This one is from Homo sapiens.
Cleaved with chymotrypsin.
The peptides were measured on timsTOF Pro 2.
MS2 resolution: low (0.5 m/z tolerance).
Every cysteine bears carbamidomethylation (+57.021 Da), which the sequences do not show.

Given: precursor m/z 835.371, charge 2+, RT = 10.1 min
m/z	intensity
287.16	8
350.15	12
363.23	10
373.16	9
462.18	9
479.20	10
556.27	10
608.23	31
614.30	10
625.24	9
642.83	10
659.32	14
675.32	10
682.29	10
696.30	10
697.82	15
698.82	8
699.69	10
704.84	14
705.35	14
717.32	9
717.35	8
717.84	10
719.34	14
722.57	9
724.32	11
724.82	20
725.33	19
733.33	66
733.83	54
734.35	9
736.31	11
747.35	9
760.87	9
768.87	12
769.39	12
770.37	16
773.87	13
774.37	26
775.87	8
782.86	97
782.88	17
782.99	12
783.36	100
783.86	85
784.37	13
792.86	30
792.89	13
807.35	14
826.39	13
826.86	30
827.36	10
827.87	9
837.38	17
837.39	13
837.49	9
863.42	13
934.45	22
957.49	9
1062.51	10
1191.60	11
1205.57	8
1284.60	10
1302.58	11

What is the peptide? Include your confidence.
MMSEEKAKDEQSAVS
Certainty: very high

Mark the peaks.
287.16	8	?
350.15	12	b3
363.23	10	y4
373.16	9	?
462.18	9	?
479.20	10	b4
556.27	10	?
608.23	31	b5
614.30	10	?
625.24	9	?
642.83	10	?
659.32	14	?
675.32	10	?
682.29	10	?
696.30	10	?
697.82	15	?
698.82	8	?
699.69	10	?
704.84	14	?
705.35	14	?
717.32	9	y7-H2O
717.35	8	?
717.84	10	?
719.34	14	b6-NH3
722.57	9	?
724.32	11	?
724.82	20	?
725.33	19	?
733.33	66	b13(2+)
733.83	54	?
734.35	9	?
736.31	11	b6
747.35	9	?
760.87	9	?
768.87	12	?
769.39	12	?
770.37	16	?
773.87	13	?
774.37	26	?
775.87	8	?
782.86	97	b14(2+)
782.88	17	?
782.99	12	?
783.36	100	?
783.86	85	?
784.37	13	?
792.86	30	?
792.89	13	?
807.35	14	b7
826.39	13	?
826.86	30	prec-H2O(2+)
827.36	10	?
827.87	9	?
837.38	17	?
837.39	13	?
837.49	9	?
863.42	13	y8
934.45	22	y9
957.49	9	?
1062.51	10	y10
1191.60	11	y11
1205.57	8	?
1284.60	10	?
1302.58	11	y12-H2O

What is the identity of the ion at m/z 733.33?
Peak m/z 733.33 -> b13(2+): the first 13 residues (MMSEEKAKDEQSA), charge 2+.

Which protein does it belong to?
Spectrin beta chain, non-erythrocytic 1 (SPTBN1, Q01082), residues 1615 to 1629.

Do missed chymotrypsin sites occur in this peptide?
None.

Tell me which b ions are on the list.
b3, b4, b5, b6, b7, b13 and b14.